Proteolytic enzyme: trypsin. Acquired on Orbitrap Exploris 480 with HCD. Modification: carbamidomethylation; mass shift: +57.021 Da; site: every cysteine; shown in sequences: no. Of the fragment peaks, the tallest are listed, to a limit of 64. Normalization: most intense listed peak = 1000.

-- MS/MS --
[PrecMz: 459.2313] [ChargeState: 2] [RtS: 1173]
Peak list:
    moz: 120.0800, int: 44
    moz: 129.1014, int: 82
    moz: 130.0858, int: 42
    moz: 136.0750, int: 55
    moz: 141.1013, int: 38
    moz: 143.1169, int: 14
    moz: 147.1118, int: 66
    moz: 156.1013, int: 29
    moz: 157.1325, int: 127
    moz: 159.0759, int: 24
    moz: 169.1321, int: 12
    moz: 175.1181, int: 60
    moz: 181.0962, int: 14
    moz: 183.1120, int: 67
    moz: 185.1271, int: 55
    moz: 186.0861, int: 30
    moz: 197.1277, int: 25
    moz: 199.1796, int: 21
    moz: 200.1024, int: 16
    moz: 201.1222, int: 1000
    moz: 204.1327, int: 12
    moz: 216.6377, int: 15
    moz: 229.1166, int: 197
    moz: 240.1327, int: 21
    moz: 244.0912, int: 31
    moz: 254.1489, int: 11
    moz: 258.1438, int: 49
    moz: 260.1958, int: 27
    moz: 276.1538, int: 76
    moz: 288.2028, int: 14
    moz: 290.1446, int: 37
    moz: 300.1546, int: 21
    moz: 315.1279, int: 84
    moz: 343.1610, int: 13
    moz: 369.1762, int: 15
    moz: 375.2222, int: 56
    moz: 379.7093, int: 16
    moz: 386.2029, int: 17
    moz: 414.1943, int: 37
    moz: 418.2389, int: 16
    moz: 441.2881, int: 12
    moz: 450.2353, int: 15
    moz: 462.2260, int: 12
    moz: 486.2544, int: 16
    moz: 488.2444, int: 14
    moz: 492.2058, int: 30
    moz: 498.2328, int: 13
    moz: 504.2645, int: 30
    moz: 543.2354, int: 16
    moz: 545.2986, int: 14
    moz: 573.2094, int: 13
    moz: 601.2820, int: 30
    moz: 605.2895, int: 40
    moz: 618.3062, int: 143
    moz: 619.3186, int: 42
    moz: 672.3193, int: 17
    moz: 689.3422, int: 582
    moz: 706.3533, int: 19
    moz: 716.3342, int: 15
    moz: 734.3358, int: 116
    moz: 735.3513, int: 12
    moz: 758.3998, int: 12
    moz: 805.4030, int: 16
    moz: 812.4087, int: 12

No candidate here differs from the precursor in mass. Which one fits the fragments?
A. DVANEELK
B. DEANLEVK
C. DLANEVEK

C, peptide DLANEVEK. Counting the matched b and y ions gives 2 for A, 3 for B and 10 for C.

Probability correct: 99%
Annotation:
129.1014	y1-18
130.0858	y1-17
147.1118	y1
157.1325	internal LA-28
185.1271	internal LA
186.0861	internal AN
201.1222	a2
229.1166	b2
244.0912	internal NE
258.1438	y2-18
276.1538	y2
300.1546	b3
315.1279	internal ANE
343.1610	internal NEV
375.2222	y3
386.2029	a4
414.1943	b4
486.2544	y4-18
504.2645	y4
543.2354	b5
601.2820	y5-17
618.3062	y5
672.3193	y6-17
689.3422	y6